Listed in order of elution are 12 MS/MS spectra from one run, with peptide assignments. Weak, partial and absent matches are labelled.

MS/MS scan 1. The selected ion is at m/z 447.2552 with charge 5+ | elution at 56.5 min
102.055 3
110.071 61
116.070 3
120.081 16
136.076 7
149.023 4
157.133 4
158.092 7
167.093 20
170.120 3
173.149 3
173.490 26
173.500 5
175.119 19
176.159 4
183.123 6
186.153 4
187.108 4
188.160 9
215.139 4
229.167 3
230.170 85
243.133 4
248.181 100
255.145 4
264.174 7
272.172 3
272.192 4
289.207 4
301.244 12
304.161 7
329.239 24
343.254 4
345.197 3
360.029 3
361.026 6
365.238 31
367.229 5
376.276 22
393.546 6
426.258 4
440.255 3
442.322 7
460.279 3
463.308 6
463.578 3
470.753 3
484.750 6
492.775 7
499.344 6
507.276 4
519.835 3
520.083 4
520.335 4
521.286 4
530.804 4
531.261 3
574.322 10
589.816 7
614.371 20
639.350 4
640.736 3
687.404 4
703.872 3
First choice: [TMT6plex]-VLGDVIEVHGK[TMT6plex]H[Carbamidomethyl]EER, probability 55%; alternatively [TMT6plex]-VLGDVIEVH[Carbamidomethyl]GK[TMT6plex]HEER, probability 15%
Assignments (first sequence):
102.055 3 immonium E
110.071 61 immonium H
116.070 3 unknown
120.081 16 unknown
136.076 7 unknown
149.023 4 unknown
157.133 4 unknown
158.092 7 y1-NH3
167.093 20 unknown
170.120 3 unknown
173.149 3 unknown
173.490 26 unknown
173.500 5 unknown
175.119 19 y1
176.159 4 unknown
183.123 6 unknown
186.153 4 unknown
187.108 4 unknown
188.160 9 unknown
215.139 4 unknown
229.167 3 unknown
230.170 85 tag ion
243.133 4 unknown
248.181 100 unknown
255.145 4 unknown
264.174 7 unknown
272.172 3 unknown
272.192 4 unknown
289.207 4 unknown
301.244 12 a1
304.161 7 y2
329.239 24 b1
343.254 4 unknown
345.197 3 unknown
360.029 3 unknown
361.026 6 unknown
365.238 31 unknown
367.229 5 unknown
376.276 22 unknown
393.546 6 y7^3
426.258 4 unknown
440.255 3 unknown
442.322 7 b2
460.279 3 unknown
463.308 6 unknown
463.578 3 unknown
470.753 3 unknown
484.750 6 unknown
492.775 7 y5^2
499.344 6 b3
507.276 4 y10^3
519.835 3 unknown
520.083 4 unknown
520.335 4 unknown
521.286 4 y6^2
530.804 4 unknown
531.261 3 unknown
574.322 10 unknown
589.816 7 y7^2
614.371 20 b4
639.350 4 y8^2
640.736 3 unknown
687.404 4 unknown
703.872 3 y9^2

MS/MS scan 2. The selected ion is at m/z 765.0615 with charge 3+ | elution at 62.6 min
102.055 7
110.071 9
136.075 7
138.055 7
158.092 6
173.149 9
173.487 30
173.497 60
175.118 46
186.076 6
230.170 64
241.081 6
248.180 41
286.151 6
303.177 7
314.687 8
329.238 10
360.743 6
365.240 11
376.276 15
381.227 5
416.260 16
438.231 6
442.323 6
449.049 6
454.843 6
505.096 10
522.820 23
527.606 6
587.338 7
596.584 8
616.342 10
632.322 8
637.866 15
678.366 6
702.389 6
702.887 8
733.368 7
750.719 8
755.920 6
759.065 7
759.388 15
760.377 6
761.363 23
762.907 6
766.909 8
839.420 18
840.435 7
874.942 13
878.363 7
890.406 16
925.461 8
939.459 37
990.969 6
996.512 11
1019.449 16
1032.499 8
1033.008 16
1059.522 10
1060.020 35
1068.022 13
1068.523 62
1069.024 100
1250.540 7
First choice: [TMT6plex]-E[Dehydrated]QYEEETEAK[TMT6plex]AELQR, probability 75%; alternatively [TMT6plex]-EQYE[Dehydrated]EETEAK[TMT6plex]AELQR, probability 15%
Assignments (first sequence):
102.055 7 immonium E
110.071 9 unknown
136.075 7 immonium Y
138.055 7 unknown
158.092 6 y1-NH3
173.149 9 unknown
173.487 30 unknown
173.497 60 unknown
175.118 46 y1
186.076 6 unknown
230.170 64 tag ion
241.081 6 unknown
248.180 41 unknown
286.151 6 y2-NH3
303.177 7 y2
314.687 8 unknown
329.238 10 unknown
360.743 6 unknown
365.240 11 unknown
376.276 15 unknown
381.227 5 unknown
416.260 16 y3
438.231 6 unknown
442.323 6 unknown
449.049 6 unknown
454.843 6 unknown
505.096 10 unknown
522.820 23 y7^2
527.606 6 unknown
587.338 7 y8^2
596.584 8 unknown
616.342 10 y5
632.322 8 b3
637.866 15 y9^2
678.366 6 unknown
702.389 6 y10^2
702.887 8 y10^2+i
733.368 7 a4
750.719 8 unknown
755.920 6 unknown
759.065 7 unknown
759.388 15 parent-NH3^3
760.377 6 unknown
761.363 23 b4
762.907 6 unknown
766.909 8 y11^2
839.420 18 b10^2
840.435 7 unknown
874.942 13 b11^2
878.363 7 unknown
890.406 16 b5
925.461 8 unknown
939.459 37 b12^2
990.969 6 unknown
996.512 11 unknown
1019.449 16 b6
1032.499 8 unknown
1033.008 16 unknown
1059.522 10 unknown
1060.020 35 unknown
1068.022 13 unknown
1068.523 62 unknown
1069.024 100 unknown
1250.540 7 unknown

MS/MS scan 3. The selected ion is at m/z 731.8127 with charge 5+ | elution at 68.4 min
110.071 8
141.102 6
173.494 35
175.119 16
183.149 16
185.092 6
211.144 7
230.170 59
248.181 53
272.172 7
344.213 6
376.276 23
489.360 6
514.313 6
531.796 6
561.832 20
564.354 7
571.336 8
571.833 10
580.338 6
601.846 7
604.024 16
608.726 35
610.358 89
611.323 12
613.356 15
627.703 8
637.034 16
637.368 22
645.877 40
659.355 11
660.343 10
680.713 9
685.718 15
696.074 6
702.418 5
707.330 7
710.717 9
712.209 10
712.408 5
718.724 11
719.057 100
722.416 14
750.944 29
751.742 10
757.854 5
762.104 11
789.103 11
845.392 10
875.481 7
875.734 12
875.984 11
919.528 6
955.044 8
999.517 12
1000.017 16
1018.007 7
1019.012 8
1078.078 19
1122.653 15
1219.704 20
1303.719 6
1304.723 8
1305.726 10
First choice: [TMT6plex]-GSGK[Succinyl]PSRPSK[TMT6plex]PTVAMDPIAPPGK[TMT6plex]PQNPR, probability 35%
Assignments:
110.071 8 unknown
141.102 6 unknown
173.494 35 unknown
175.119 16 y1
183.149 16 internal-PI-CO
185.092 6 internal-PS
211.144 7 internal-PI
230.170 59 tag ion
248.181 53 unknown
272.172 7 y2
344.213 6 unknown
376.276 23 unknown
489.360 6 unknown
514.313 6 unknown
531.796 6 unknown
561.832 20 y8^2
564.354 7 unknown
571.336 8 unknown
571.833 10 unknown
580.338 6 b12^3
601.846 7 y9-NH3^2
604.024 16 unknown
608.726 35 unknown
610.358 89 y9^2
611.323 12 y5
613.356 15 b13^3
627.703 8 unknown
637.034 16 b14^3
637.368 22 y10-NH3^2
645.877 40 y10^2
659.355 11 b4
660.343 10 unknown
680.713 9 b15^3
685.718 15 unknown
696.074 6 unknown
702.418 5 y11^2
707.330 7 unknown
710.717 9 unknown
712.209 10 unknown
712.408 5 unknown
718.724 11 unknown
719.057 100 b16^3
722.416 14 unknown
750.944 29 y12^2
751.742 10 unknown
757.854 5 unknown
762.104 11 unknown
789.103 11 b18^3
845.392 10 unknown
875.481 7 unknown
875.734 12 unknown
875.984 11 unknown
919.528 6 b13^2
955.044 8 b14^2
999.517 12 unknown
1000.017 16 unknown
1018.007 7 unknown
1019.012 8 unknown
1078.078 19 b16^2
1122.653 15 y8
1219.704 20 y9
1303.719 6 unknown
1304.723 8 unknown
1305.726 10 unknown

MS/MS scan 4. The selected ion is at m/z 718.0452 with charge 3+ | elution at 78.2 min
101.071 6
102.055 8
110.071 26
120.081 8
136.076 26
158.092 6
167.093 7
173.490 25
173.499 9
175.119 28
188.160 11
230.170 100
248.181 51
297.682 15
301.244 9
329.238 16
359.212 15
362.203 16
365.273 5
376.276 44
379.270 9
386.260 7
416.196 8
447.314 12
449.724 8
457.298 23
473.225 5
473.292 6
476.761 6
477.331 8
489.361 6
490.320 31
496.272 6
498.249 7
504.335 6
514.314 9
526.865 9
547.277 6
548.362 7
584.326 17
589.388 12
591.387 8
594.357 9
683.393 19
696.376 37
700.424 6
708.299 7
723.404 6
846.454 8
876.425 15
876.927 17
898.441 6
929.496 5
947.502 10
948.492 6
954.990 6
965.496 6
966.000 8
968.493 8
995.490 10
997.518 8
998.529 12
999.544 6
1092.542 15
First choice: [TMT6plex]-EPQVYTLPPH[Carbamidomethyl]AEELSR, probability 60%
Assignments:
101.071 6 immonium Q
102.055 8 immonium E
110.071 26 immonium H
120.081 8 unknown
136.076 26 immonium Y
158.092 6 y1-NH3
167.093 7 unknown
173.490 25 unknown
173.499 9 unknown
175.119 28 y1
188.160 11 unknown
230.170 100 tag ion
248.181 51 unknown
297.682 15 unknown
301.244 9 unknown
329.238 16 unknown
359.212 15 b1
362.203 16 unknown
365.273 5 unknown
376.276 44 unknown
379.270 9 unknown
386.260 7 unknown
416.196 8 unknown
447.314 12 unknown
449.724 8 y7^2
457.298 23 unknown
473.225 5 unknown
473.292 6 unknown
476.761 6 unknown
477.331 8 unknown
489.361 6 unknown
490.320 31 unknown
496.272 6 unknown
498.249 7 y8^2
504.335 6 unknown
514.314 9 unknown
526.865 9 unknown
547.277 6 unknown
548.362 7 unknown
584.326 17 b3
589.388 12 unknown
591.387 8 unknown
594.357 9 unknown
683.393 19 b4
696.376 37 unknown
700.424 6 unknown
708.299 7 unknown
723.404 6 unknown
846.454 8 b5
876.425 15 unknown
876.927 17 unknown
898.441 6 y7
929.496 5 b6-H2O
947.502 10 b6
948.492 6 unknown
954.990 6 unknown
965.496 6 unknown
966.000 8 unknown
968.493 8 unknown
995.490 10 y8
997.518 8 unknown
998.529 12 unknown
999.544 6 unknown
1092.542 15 y9

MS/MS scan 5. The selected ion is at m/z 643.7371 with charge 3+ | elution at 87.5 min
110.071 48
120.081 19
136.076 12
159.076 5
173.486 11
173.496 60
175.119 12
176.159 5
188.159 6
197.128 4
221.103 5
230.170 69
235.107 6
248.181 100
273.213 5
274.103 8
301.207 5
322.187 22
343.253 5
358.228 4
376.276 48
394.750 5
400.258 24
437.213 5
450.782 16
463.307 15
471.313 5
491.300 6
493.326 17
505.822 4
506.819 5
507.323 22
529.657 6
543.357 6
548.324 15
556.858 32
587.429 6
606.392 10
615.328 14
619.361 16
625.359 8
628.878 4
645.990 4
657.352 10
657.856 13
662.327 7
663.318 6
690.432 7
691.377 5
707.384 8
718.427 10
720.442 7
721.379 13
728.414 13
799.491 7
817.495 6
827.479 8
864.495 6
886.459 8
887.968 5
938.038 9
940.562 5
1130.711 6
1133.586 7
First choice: [TMT6plex]-K[TMT6plex]PDTIVVVAGN[Deamidated]K[TMT6plex], probability 99%
Mods: a TMT 6/10/11-plex tag on the N-terminus, a TMT 6/10/11-plex tag on K1, deamidation on N11 and a TMT 6/10/11-plex tag on K12; Elemental formula: C79[13C]12H156N17[15N]3O24
Assignments:
110.071 48 unknown
120.081 19 unknown
136.076 12 unknown
159.076 5 unknown
173.486 11 unknown
173.496 60 unknown
175.119 12 unknown
176.159 5 unknown
188.159 6 unknown
197.128 4 unknown
221.103 5 unknown
230.170 69 tag ion
235.107 6 unknown
248.181 100 unknown
273.213 5 unknown
274.103 8 unknown
301.207 5 unknown
322.187 22 unknown
343.253 5 unknown
358.228 4 unknown
376.276 48 y1
394.750 5 unknown
400.258 24 b3^2
437.213 5 unknown
450.782 16 b4^2
463.307 15 unknown
471.313 5 unknown
491.300 6 y2
493.326 17 unknown
505.822 4 unknown
506.819 5 y8-NH3^2
507.323 22 b5^2
529.657 6 unknown
543.357 6 unknown
548.324 15 y3
556.858 32 b6^2
587.429 6 b1
606.392 10 b7^2
615.328 14 unknown
619.361 16 y4
625.359 8 internal-PDTIVV
628.878 4 unknown
645.990 4 unknown
657.352 10 unknown
657.856 13 unknown
662.327 7 unknown
663.318 6 unknown
690.432 7 unknown
691.377 5 unknown
707.384 8 unknown
718.427 10 y5
720.442 7 unknown
721.379 13 unknown
728.414 13 unknown
799.491 7 unknown
817.495 6 y6
827.479 8 unknown
864.495 6 unknown
886.459 8 unknown
887.968 5 unknown
938.038 9 unknown
940.562 5 unknown
1130.711 6 unknown
1133.586 7 unknown

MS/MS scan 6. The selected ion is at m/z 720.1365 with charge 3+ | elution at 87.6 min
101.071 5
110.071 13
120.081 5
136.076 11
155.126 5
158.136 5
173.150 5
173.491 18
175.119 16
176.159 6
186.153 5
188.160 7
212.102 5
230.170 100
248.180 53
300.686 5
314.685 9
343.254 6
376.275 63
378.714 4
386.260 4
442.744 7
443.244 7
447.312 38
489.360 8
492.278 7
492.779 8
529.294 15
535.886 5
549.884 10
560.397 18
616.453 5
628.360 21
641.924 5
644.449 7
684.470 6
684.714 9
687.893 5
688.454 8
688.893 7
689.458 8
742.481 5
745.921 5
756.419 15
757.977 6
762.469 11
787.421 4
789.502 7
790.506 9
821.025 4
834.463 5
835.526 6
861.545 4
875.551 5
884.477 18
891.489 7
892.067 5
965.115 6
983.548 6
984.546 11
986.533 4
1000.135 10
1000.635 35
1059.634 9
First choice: [TMT6plex]-GK[TMT6plex]PK[TMT6plex]PSISWLK[TMT6plex] picked at isotope +1, probability 99%
Mods: a TMT 6/10/11-plex tag on the N-terminus, a TMT 6/10/11-plex tag on K2, a TMT 6/10/11-plex tag on K4 and a TMT 6/10/11-plex tag on K11; Elemental formula: C91[13C]16H177N19[15N]4O22
Assignments:
101.071 5 unknown
110.071 13 unknown
120.081 5 unknown
136.076 11 unknown
155.126 5 unknown
158.136 5 unknown
173.150 5 unknown
173.491 18 unknown
175.119 16 unknown
176.159 6 unknown
186.153 5 unknown
188.160 7 unknown
212.102 5 unknown
230.170 100 tag ion
248.180 53 unknown
300.686 5 unknown
314.685 9 unknown
343.254 6 unknown
376.275 63 y1
378.714 4 unknown
386.260 4 unknown
442.744 7 unknown
443.244 7 unknown
447.312 38 unknown
489.360 8 y2
492.278 7 unknown
492.779 8 unknown
529.294 15 unknown
535.886 5 unknown
549.884 10 b4^2
560.397 18 unknown
616.453 5 a2
628.360 21 unknown
641.924 5 b6^2
644.449 7 b2
684.470 6 unknown
684.714 9 unknown
687.893 5 unknown
688.454 8 unknown
688.893 7 unknown
689.458 8 b7-H2O^2
742.481 5 unknown
745.921 5 unknown
756.419 15 unknown
757.977 6 unknown
762.469 11 y4
787.421 4 unknown
789.502 7 unknown
790.506 9 unknown
821.025 4 unknown
834.463 5 unknown
835.526 6 unknown
861.545 4 unknown
875.551 5 y5
884.477 18 unknown
891.489 7 unknown
892.067 5 unknown
965.115 6 unknown
983.548 6 unknown
984.546 11 unknown
986.533 4 unknown
1000.135 10 unknown
1000.635 35 unknown
1059.634 9 y7

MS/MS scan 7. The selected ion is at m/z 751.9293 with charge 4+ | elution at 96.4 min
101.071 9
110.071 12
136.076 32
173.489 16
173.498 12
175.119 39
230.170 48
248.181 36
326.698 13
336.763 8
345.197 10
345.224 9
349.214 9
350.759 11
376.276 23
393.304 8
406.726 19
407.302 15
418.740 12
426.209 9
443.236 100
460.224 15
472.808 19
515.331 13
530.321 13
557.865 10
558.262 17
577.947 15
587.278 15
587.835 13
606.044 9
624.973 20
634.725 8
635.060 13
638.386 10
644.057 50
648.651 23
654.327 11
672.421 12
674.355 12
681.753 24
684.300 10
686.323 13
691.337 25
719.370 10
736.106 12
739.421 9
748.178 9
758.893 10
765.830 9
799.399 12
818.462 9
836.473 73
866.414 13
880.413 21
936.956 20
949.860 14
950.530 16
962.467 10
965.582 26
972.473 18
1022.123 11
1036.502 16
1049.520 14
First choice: [TMT6plex]-K[TMT6plex]LISVDK[TMT6plex]EQSNIYLQN[Deamidated]GPNR, probability 98%
Mods: a TMT 6/10/11-plex tag on the N-terminus, a TMT 6/10/11-plex tag on K1, a TMT 6/10/11-plex tag on K7 and deamidation on N16; Elemental formula: C124[13C]12H225N32[15N]3O40
Assignments:
101.071 9 immonium Q
110.071 12 unknown
136.076 32 immonium Y
173.489 16 unknown
173.498 12 unknown
175.119 39 y1
230.170 48 tag ion
248.181 36 unknown
326.698 13 unknown
336.763 8 unknown
345.197 10 unknown
345.224 9 unknown
349.214 9 unknown
350.759 11 b2^2
376.276 23 unknown
393.304 8 unknown
406.726 19 unknown
407.302 15 b3^2
418.740 12 unknown
426.209 9 y4-NH3
443.236 100 y4
460.224 15 unknown
472.808 19 unknown
515.331 13 unknown
530.321 13 unknown
557.865 10 b6^2
558.262 17 y5
577.947 15 unknown
587.278 15 unknown
587.835 13 unknown
606.044 9 b10^3
624.973 20 unknown
634.725 8 unknown
635.060 13 unknown
638.386 10 unknown
644.057 50 b11^3
648.651 23 unknown
654.327 11 unknown
672.421 12 unknown
674.355 12 unknown
681.753 24 b12^3
684.300 10 unknown
686.323 13 y6
691.337 25 unknown
719.370 10 unknown
736.106 12 b13^3
739.421 9 unknown
748.178 9 unknown
758.893 10 unknown
765.830 9 unknown
799.399 12 y7
818.462 9 unknown
836.473 73 unknown
866.414 13 unknown
880.413 21 unknown
936.956 20 unknown
949.860 14 unknown
950.530 16 unknown
962.467 10 y8
965.582 26 b11^2
972.473 18 unknown
1022.123 11 b12^2
1036.502 16 unknown
1049.520 14 unknown

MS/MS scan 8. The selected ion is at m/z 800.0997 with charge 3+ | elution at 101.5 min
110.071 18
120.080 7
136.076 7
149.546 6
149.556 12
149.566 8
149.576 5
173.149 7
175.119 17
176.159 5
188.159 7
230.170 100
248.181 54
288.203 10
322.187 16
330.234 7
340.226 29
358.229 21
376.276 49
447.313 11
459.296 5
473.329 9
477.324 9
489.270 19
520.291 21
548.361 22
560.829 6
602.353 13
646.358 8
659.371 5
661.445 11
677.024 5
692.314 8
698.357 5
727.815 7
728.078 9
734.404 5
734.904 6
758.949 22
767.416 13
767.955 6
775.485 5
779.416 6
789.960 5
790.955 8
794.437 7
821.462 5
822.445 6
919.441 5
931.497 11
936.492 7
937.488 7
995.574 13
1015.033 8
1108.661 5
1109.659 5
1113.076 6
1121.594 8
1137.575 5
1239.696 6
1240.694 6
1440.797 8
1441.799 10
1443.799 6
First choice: [TMT6plex]-LHSADLSPREEQGGGVGTK[TMT6plex] picked at isotope +2, probability 45%; alternatively [TMT6plex]-HPGGPGPSARPARQGLGSGSGLR, probability 15%
Assignments (first sequence):
110.071 18 immonium H
120.080 7 unknown
136.076 7 unknown
149.546 6 unknown
149.556 12 unknown
149.566 8 unknown
149.576 5 unknown
173.149 7 unknown
175.119 17 unknown
176.159 5 unknown
188.159 7 unknown
230.170 100 tag ion
248.181 54 unknown
288.203 10 unknown
322.187 16 unknown
330.234 7 unknown
340.226 29 unknown
358.229 21 unknown
376.276 49 y1
447.313 11 unknown
459.296 5 unknown
473.329 9 unknown
477.324 9 y2
489.270 19 unknown
520.291 21 unknown
548.361 22 unknown
560.829 6 unknown
602.353 13 unknown
646.358 8 unknown
659.371 5 b10-H2O^2
661.445 11 unknown
677.024 5 unknown
692.314 8 unknown
698.357 5 unknown
727.815 7 unknown
728.078 9 unknown
734.404 5 unknown
734.904 6 unknown
758.949 22 unknown
767.416 13 unknown
767.955 6 unknown
775.485 5 unknown
779.416 6 unknown
789.960 5 unknown
790.955 8 unknown
794.437 7 unknown
821.462 5 unknown
822.445 6 y14^2
919.441 5 unknown
931.497 11 unknown
936.492 7 unknown
937.488 7 unknown
995.574 13 unknown
1015.033 8 unknown
1108.661 5 unknown
1109.659 5 unknown
1113.076 6 unknown
1121.594 8 unknown
1137.575 5 unknown
1239.696 6 unknown
1240.694 6 unknown
1440.797 8 unknown
1441.799 10 unknown
1443.799 6 y12

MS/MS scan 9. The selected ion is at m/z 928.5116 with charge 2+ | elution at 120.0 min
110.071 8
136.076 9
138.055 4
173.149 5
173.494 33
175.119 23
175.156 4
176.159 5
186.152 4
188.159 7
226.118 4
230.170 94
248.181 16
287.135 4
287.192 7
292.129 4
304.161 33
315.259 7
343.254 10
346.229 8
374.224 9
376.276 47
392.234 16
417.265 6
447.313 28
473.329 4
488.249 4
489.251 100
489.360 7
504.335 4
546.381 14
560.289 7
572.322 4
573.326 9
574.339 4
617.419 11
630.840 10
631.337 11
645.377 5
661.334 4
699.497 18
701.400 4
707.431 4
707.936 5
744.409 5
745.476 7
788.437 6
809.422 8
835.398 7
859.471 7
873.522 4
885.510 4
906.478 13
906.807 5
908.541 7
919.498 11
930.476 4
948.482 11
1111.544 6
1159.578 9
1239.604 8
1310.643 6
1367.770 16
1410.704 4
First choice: [TMT6plex]-GSN[Deamidated]ATSSLYQAVAK[TMT6plex], probability 99%
Mods: a TMT 6/10/11-plex tag on the N-terminus, deamidation on N3 and a TMT 6/10/11-plex tag on K14; Elemental formula: C75[13C]8H136N18[15N]2O27
Assignments:
110.071 8 unknown
136.076 9 immonium Y
138.055 4 unknown
173.149 5 unknown
173.494 33 unknown
175.119 23 unknown
175.156 4 unknown
176.159 5 unknown
186.152 4 unknown
188.159 7 unknown
226.118 4 unknown
230.170 94 tag ion
248.181 16 unknown
287.135 4 unknown
287.192 7 b1
292.129 4 internal-YQ
304.161 33 unknown
315.259 7 unknown
343.254 10 unknown
346.229 8 a2
374.224 9 b2
376.276 47 y1
392.234 16 unknown
417.265 6 unknown
447.313 28 y2
473.329 4 unknown
488.249 4 unknown
489.251 100 b3
489.360 7 unknown
504.335 4 unknown
546.381 14 y3
560.289 7 b4
572.322 4 unknown
573.326 9 unknown
574.339 4 unknown
617.419 11 y4
630.840 10 unknown
631.337 11 unknown
645.377 5 unknown
661.334 4 b5
699.497 18 unknown
701.400 4 unknown
707.431 4 unknown
707.936 5 unknown
744.409 5 unknown
745.476 7 y5
788.437 6 unknown
809.422 8 unknown
835.398 7 b7
859.471 7 unknown
873.522 4 unknown
885.510 4 unknown
906.478 13 unknown
906.807 5 unknown
908.541 7 y6
919.498 11 parent-H2O^2
930.476 4 b8-H2O
948.482 11 b8
1111.544 6 b9
1159.578 9 unknown
1239.604 8 b10
1310.643 6 b11
1367.770 16 y11
1410.704 4 unknown

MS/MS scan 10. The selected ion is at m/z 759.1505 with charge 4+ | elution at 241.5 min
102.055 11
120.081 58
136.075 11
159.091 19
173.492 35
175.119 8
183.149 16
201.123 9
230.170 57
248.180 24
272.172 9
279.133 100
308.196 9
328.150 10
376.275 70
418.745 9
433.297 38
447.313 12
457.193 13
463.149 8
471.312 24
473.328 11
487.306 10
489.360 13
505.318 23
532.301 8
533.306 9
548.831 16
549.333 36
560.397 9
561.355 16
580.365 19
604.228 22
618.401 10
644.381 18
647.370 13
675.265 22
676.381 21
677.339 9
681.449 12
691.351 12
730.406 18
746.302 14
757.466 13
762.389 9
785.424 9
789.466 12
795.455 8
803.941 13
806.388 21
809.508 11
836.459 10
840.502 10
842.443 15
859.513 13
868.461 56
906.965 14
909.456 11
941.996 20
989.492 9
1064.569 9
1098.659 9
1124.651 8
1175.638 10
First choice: [TMT6plex]-NFGEEVDDENLK[TMT6plex]ELFSQFGK[TMT6plex] picked at isotope +1, probability 90%
Mods: a TMT 6/10/11-plex tag on the N-terminus, a TMT 6/10/11-plex tag on K12 and a TMT 6/10/11-plex tag on K20; Elemental formula: C128[13C]12H213N28[15N]3O43
Assignments:
102.055 11 immonium E
120.081 58 immonium F
136.075 11 unknown
159.091 19 unknown
173.492 35 unknown
175.119 8 unknown
183.149 16 unknown
201.123 9 unknown
230.170 57 tag ion
248.180 24 unknown
272.172 9 unknown
279.133 100 unknown
308.196 9 unknown
328.150 10 unknown
376.275 70 y1
418.745 9 unknown
433.297 38 y2
447.313 12 unknown
457.193 13 unknown
463.149 8 unknown
471.312 24 unknown
473.328 11 unknown
487.306 10 unknown
489.360 13 unknown
505.318 23 unknown
532.301 8 unknown
533.306 9 unknown
548.831 16 unknown
549.333 36 unknown
560.397 9 unknown
561.355 16 unknown
580.365 19 y3
604.228 22 unknown
618.401 10 unknown
644.381 18 unknown
647.370 13 unknown
675.265 22 unknown
676.381 21 unknown
677.339 9 b4
681.449 12 unknown
691.351 12 unknown
730.406 18 unknown
746.302 14 unknown
757.466 13 unknown
762.389 9 unknown
785.424 9 unknown
789.466 12 unknown
795.455 8 y5
803.941 13 unknown
806.388 21 b5
809.508 11 unknown
836.459 10 unknown
840.502 10 unknown
842.443 15 unknown
859.513 13 unknown
868.461 56 unknown
906.965 14 unknown
909.456 11 unknown
941.996 20 unknown
989.492 9 b13^2
1064.569 9 y14^2
1098.659 9 unknown
1124.651 8 unknown
1175.638 10 unknown

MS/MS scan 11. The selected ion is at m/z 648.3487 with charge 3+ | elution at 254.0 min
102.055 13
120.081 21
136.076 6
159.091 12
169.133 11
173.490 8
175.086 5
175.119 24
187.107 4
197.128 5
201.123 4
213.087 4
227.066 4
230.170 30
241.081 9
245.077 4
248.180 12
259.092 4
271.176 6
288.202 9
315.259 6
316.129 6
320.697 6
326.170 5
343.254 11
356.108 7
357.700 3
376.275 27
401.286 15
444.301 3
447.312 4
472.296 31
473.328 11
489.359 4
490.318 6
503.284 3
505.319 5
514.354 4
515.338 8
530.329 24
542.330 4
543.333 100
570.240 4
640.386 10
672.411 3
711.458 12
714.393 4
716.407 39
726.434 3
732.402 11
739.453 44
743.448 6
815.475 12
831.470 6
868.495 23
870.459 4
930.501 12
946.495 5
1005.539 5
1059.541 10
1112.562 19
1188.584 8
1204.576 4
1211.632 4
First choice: [TMT6plex]-LEAPVEEDVW[Oxidation]EILR, probability 90%
Mods: a TMT 6/10/11-plex tag on the N-terminus and oxidation on W10; Elemental formula: C85[13C]4H140N19[15N]O28
Assignments:
102.055 13 immonium E
120.081 21 unknown
136.076 6 unknown
159.091 12 immonium W
169.133 11 internal-PV-CO
173.490 8 unknown
175.086 5 unknown
175.119 24 y1
187.107 4 unknown
197.128 5 internal-PV
201.123 4 unknown
213.087 4 unknown
227.066 4 internal-ED-H2O
230.170 30 tag ion
241.081 9 internal-EE-H2O
245.077 4 internal-ED
248.180 12 unknown
259.092 4 internal-EE
271.176 6 y2-NH3
288.202 9 y2
315.259 6 a1
316.129 6 unknown
320.697 6 unknown
326.170 5 internal-PVE
343.254 11 b1
356.108 7 unknown
357.700 3 y5-H2O^2
376.275 27 unknown
401.286 15 y3
444.301 3 a2
447.312 4 unknown
472.296 31 b2
473.328 11 unknown
489.359 4 unknown
490.318 6 unknown
503.284 3 unknown
505.319 5 unknown
514.354 4 unknown
515.338 8 a3
530.329 24 y4
542.330 4 unknown
543.333 100 b3
570.240 4 internal-PVEED
640.386 10 b4
672.411 3 unknown
711.458 12 a5
714.393 4 y5-H2O
716.407 39 unknown
726.434 3 unknown
732.402 11 y5
739.453 44 b5
743.448 6 unknown
815.475 12 unknown
831.470 6 y6
868.495 23 b6
870.459 4 unknown
930.501 12 unknown
946.495 5 y7
1005.539 5 unknown
1059.541 10 unknown
1112.562 19 b8
1188.584 8 unknown
1204.576 4 y9
1211.632 4 b9

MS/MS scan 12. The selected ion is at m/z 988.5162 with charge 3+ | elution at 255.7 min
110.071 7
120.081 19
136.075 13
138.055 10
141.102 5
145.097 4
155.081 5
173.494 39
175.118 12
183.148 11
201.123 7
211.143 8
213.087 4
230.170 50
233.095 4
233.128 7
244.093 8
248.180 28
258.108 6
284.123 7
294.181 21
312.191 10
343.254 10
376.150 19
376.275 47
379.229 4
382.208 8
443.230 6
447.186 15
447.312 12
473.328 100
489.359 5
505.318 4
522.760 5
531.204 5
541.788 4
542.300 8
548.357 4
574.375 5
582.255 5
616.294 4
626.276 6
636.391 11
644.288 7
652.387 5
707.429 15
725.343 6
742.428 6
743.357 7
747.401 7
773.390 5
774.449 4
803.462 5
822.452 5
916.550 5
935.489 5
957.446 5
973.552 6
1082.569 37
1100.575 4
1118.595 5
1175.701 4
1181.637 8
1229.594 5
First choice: TADQDLVVDVGQPLTMVVPYDAYPK[TMT6plex], probability 90%
Mods: a TMT 6/10/11-plex tag on K25; Elemental formula: C131[13C]4H212N29[15N]O42S
Assignments:
110.071 7 unknown
120.081 19 unknown
136.075 13 immonium Y
138.055 10 unknown
141.102 5 unknown
145.097 4 a2
155.081 5 b2-H2O
173.494 39 unknown
175.118 12 unknown
183.148 11 unknown
201.123 7 unknown
211.143 8 unknown
213.087 4 unknown
230.170 50 tag ion
233.095 4 unknown
233.128 7 unknown
244.093 8 unknown
248.180 28 unknown
258.108 6 unknown
284.123 7 unknown
294.181 21 internal-PLT-H2O
312.191 10 internal-PLT
343.254 10 unknown
376.150 19 internal-PYD
376.275 47 y1
379.229 4 unknown
382.208 8 internal-VGQP
443.230 6 internal-PLTM
447.186 15 internal-PYDA
447.312 12 unknown
473.328 100 y2
489.359 5 unknown
505.318 4 unknown
522.760 5 unknown
531.204 5 b5
541.788 4 y7^2
542.300 8 internal-PLTMV
548.357 4 unknown
574.375 5 unknown
582.255 5 unknown
616.294 4 a6
626.276 6 b6-H2O
636.391 11 y3
644.288 7 b6
652.387 5 unknown
707.429 15 y4
725.343 6 b7-H2O
742.428 6 unknown
743.357 7 b7
747.401 7 unknown
773.390 5 unknown
774.449 4 unknown
803.462 5 unknown
822.452 5 y5
916.550 5 unknown
935.489 5 unknown
957.446 5 b9
973.552 6 unknown
1082.569 37 y7
1100.575 4 unknown
1118.595 5 unknown
1175.701 4 unknown
1181.637 8 y8
1229.594 5 unknown

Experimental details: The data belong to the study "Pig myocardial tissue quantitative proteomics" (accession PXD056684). Sample: Sus scrofa domesticus. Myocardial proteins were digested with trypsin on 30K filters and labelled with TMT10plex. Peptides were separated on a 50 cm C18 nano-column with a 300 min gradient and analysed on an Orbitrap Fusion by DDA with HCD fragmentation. Sample details: strain: Large White; material: myocardial tissue. Protein digestion was performed with trypsin. Mass spectrometer Orbitrap Fusion, fragmentation HCD.